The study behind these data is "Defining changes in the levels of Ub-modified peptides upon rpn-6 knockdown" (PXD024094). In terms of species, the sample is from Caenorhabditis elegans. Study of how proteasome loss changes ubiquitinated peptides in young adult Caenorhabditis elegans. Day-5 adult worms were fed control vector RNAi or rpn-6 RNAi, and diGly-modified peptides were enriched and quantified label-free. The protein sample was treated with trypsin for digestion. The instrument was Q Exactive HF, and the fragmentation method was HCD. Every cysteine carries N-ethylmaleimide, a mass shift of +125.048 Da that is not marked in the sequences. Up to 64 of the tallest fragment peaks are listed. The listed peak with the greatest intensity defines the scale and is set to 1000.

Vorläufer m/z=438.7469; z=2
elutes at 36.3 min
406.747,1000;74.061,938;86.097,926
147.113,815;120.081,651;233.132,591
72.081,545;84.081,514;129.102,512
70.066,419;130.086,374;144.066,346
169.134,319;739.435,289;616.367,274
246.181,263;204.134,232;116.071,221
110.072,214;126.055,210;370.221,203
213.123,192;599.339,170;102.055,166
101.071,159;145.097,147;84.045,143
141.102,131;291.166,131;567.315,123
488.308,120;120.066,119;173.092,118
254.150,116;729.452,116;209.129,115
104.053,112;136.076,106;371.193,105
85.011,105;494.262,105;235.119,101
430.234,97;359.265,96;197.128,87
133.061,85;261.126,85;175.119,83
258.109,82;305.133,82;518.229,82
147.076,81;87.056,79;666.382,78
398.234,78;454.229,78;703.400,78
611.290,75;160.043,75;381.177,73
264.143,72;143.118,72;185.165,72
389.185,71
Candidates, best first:
  M[Oxidation]LQEIVK, probability 99%
Theoretical neutral mass: 875.4786 Da
Explained intensity: 54%
Cleavages seen: 6 of 6
Observed mass: 875.479 Da
Peptide ends: one end was not made by the enzyme
Annotated peaks: 72.081 (immonium V), 84.045 (immonium E-H2O), 84.081 (immonium K-NH3), 86.097 (immonium L/I), 101.071 (immonium Q), 102.055 (immonium E), 104.053 (immonium M), 129.102 (y1-H2O), 130.086 (y1-NH3), 147.113 (y1), 197.128 (b2-CH4SO), 233.132 (a2), 246.181 (y2), 261.126 (b2), 359.265 (y3), 371.193 (LQE internal), 389.185 (b3), 406.747 (precursor-CH4SO++), 430.234 (precursor-NH3++), 454.229 (b4-CH4SO), 488.308 (y4), 518.229 (b4), 567.315 (b5-CH4SO), 599.339 (y5-NH3), 616.367 (y5), 666.382 (b6-CH4SO), 729.452 (y6)